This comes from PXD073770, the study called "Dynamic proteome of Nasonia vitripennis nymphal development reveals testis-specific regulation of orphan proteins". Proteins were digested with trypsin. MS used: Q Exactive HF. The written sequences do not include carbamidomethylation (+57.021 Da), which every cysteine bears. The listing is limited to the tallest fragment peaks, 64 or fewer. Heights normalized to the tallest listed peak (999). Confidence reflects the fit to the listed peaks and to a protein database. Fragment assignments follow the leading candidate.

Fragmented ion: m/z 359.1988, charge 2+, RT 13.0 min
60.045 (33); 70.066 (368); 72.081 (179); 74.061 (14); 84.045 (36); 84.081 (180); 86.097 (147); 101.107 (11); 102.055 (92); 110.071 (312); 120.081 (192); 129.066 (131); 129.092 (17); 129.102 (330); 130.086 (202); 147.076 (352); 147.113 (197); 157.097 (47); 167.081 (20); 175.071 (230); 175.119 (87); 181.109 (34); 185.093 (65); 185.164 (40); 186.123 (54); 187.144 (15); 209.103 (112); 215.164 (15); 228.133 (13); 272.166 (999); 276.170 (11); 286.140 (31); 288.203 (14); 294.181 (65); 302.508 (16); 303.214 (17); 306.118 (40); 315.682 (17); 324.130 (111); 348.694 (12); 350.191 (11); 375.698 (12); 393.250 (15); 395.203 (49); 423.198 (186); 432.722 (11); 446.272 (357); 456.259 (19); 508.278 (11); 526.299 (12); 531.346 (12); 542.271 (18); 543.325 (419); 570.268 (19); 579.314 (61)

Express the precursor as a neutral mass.
716.383 Da, i.e. (m/z − 1.00728) × 2.

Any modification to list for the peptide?
Negative.

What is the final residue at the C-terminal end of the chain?
It is arginine (R).

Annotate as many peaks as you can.
60.045	a1
70.066	imm(P)
86.097	imm(L/I)
147.076	a2
157.097	internal SP-CO
167.081	internal SP-H2O
175.071	b2
175.119	y1
185.093	internal SP
272.166	y5 2+
288.203	y2
315.682	y6 2+
350.191	p-H2O 2+
446.272	y4
526.299	y5-NH3
543.325	y5

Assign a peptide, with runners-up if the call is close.
  SSPSALR [0.95]

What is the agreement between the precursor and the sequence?
m/z (calc) = 359.1981; error = +1.9 ppm.

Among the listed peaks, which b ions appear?
b2.

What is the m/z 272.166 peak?
Assignment for m/z 272.166: y5 2+, i.e. the last 5 residues (PSALR), charge 2+.

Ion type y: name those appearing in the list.
y1, y2, y4, y5 and y6.